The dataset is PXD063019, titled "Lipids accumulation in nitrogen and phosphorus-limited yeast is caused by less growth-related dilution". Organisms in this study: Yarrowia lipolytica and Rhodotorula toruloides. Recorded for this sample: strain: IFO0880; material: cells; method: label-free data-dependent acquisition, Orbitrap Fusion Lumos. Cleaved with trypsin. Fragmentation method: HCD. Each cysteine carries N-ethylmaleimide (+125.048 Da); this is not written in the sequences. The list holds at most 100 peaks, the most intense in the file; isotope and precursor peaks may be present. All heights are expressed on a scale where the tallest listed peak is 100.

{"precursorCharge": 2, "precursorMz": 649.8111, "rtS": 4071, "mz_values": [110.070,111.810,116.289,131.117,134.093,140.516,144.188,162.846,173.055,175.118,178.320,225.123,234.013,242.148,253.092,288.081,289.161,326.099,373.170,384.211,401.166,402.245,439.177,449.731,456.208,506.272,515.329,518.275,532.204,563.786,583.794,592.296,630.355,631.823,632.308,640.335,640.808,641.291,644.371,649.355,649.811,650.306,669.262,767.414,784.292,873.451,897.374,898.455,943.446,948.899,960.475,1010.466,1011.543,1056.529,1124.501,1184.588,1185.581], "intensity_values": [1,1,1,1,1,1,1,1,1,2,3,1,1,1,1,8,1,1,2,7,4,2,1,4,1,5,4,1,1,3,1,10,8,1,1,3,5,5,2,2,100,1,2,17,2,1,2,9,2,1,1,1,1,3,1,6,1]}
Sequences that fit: {"DGDLMHDLLNR": "99%"}
Precursor error: -0.6 ppm | Backbone bonds with an ion: 10 of 10 | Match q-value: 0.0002
Identified fragments: 110.070 (immonium H) | 173.055 (b2) | 175.118 (y1) | 253.092 (internal HD) | 288.081 (b3) | 289.161 (y2) | 373.170 (a4) | 384.211 (y6++) | 401.166 (b4) | 402.245 (y3) | 449.731 (y7++) | 506.272 (y8++) | 515.329 (y4) | 532.204 (b5) | 563.786 (y9++) | 592.296 (y10++) | 630.355 (y5) | 640.808 (precursor-H2O++) | 641.291 (precursor-NH3++) | 649.811 (precursor++) | 650.306 (precursor++ M+1) | 669.262 (b6) | 767.414 (y6) | 784.292 (b7) | 897.374 (b8) | 898.455 (y7) | 1010.466 (b9) | 1011.543 (y8) | 1124.501 (b10)